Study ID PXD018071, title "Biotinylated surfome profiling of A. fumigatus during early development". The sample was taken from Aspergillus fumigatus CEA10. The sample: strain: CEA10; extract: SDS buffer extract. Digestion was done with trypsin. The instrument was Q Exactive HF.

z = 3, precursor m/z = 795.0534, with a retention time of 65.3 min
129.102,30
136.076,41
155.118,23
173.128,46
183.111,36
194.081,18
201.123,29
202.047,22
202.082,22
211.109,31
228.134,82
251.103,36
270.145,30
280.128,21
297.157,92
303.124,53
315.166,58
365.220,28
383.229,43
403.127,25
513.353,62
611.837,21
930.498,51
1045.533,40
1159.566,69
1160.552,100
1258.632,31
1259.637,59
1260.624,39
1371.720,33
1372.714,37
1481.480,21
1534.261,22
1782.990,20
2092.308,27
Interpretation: LNSISDMSYLVN(deam)DSSNEPLRK
Confidence in the match: good
Lower-ranked matches: -
Modifications: deamidation on N12
Molecular formula: C100H163N27O38S
Monoisotopic mass: 2382.1373 Da
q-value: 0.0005
Protein match: Acetyl-CoA carboxylase (CUT6, A0A9P8NP38)
Location: 1161-1181
Order taken from the database: L1-N2, I4-Y9, S14-E17, P18-K21
Fragment ions: 129.102 y1-H2O | 136.076 Imm-Y | 173.128 int. SI-CO | 183.111 int. SI-H2O | 201.123 int. SI | 202.082 int. NS | 211.109 b2-NH3 | 228.134 b2 | 251.103 int. SY | 297.157 b3-H2O | 315.166 b3 | 513.353 y4 | 930.498 y8 | 1045.533 y9 | 1160.552 y10 | 1259.637 y11 | 1372.714 y12